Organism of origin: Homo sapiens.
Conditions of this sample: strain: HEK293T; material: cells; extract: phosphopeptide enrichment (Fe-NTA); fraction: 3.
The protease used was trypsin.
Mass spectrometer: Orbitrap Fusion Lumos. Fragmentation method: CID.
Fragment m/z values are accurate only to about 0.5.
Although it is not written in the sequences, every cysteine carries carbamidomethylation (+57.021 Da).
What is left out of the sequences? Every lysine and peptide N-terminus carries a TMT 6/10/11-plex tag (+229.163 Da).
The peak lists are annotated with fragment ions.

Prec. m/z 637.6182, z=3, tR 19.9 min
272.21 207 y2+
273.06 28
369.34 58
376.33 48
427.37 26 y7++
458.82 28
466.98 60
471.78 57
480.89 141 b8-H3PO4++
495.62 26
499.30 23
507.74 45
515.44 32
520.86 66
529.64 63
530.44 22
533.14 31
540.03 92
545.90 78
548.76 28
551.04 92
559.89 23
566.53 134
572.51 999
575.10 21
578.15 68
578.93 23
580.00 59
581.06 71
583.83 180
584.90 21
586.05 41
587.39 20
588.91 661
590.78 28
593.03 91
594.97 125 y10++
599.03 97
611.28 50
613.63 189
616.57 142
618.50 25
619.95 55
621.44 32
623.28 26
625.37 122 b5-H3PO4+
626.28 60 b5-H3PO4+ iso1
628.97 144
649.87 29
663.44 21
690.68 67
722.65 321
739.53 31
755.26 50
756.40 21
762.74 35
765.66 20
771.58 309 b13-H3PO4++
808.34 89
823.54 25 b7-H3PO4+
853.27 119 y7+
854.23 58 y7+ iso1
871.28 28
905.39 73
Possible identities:
1. SAPAS[Phospho]PTHPGLM[Oxidation]S[Phospho]PR	0.75
2. S[Phospho]APASPTHPGLM[Oxidation]S[Phospho]PR	0.20
3. SAPASPT[Phospho]HPGLM[Oxidation]S[Phospho]PR	0.05
The doubt is over which residue is modified.
Source protein: Forkhead box protein K1 (FOXK1, P85037) | Protein positions: 416-430 | Protein's organism: Homo sapiens | Observed mass: 1909.833 Da